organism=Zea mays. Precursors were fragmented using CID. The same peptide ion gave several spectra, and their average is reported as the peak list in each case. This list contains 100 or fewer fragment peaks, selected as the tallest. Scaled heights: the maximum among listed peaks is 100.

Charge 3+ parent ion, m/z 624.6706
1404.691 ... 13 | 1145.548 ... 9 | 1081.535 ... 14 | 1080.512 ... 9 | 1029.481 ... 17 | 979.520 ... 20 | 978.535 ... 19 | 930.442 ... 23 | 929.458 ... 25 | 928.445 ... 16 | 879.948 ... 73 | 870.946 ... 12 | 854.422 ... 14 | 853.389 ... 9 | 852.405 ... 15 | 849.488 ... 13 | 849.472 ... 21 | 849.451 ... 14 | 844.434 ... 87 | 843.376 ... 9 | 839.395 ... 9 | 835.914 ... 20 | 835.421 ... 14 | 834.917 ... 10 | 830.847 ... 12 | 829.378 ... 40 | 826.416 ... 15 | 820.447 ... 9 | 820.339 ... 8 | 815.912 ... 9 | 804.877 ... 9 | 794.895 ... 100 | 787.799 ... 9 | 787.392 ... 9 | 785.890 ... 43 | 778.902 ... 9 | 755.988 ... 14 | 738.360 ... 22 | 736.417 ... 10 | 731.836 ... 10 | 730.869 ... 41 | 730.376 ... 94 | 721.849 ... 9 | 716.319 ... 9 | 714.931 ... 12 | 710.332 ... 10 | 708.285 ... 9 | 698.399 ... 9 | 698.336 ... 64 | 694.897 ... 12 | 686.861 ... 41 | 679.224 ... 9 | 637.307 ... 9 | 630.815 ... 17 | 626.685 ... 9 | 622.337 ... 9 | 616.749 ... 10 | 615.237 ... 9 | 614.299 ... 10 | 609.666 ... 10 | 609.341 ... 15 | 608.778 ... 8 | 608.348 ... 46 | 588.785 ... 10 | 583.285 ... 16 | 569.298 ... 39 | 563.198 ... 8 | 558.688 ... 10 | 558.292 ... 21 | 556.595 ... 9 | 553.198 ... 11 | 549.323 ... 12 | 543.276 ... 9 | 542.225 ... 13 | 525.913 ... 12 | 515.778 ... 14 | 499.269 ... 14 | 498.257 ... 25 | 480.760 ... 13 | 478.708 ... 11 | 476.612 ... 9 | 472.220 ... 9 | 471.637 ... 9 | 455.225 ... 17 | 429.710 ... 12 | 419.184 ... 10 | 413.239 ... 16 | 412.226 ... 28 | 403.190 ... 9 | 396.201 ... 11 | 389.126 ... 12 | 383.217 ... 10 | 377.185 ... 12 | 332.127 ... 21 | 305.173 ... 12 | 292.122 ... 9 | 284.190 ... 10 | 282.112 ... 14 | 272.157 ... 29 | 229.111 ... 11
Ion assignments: y3 +QHK (412.226) | y5 +PV (608.348) | y6 +Q (736.417) | y7 +L (849.488) | y8 +E (978.535) | y9 2+ +H (558.292) | y12 2+ +LSG (686.861) | y13 2+ +S (730.376) | y15 2+ +VE (844.434) | y16 2+ +A (879.948) | b3 +LAV (284.190) | b4 +E (413.239) | b14 2+ (730.869) | b15 2+ +Q (794.895) | y8-H2O 2+ (480.760) | y13-NH3 2+ (721.849) | y15-H2O 2+ (835.421) | y15-NH3 2+ (835.914) | y16-H2O 2+ (870.946) | b15-H2O 2+ (785.890) | b16-H2O 2+ (854.422) | int SGH (282.112) | y5 13C (609.341)
Peptide call: LAVESLSGHELQPVQHK [near certain]
Molecular formula: C82H134N24O26 | Intensity explained: 42% | Cleavages seen: 12 of 16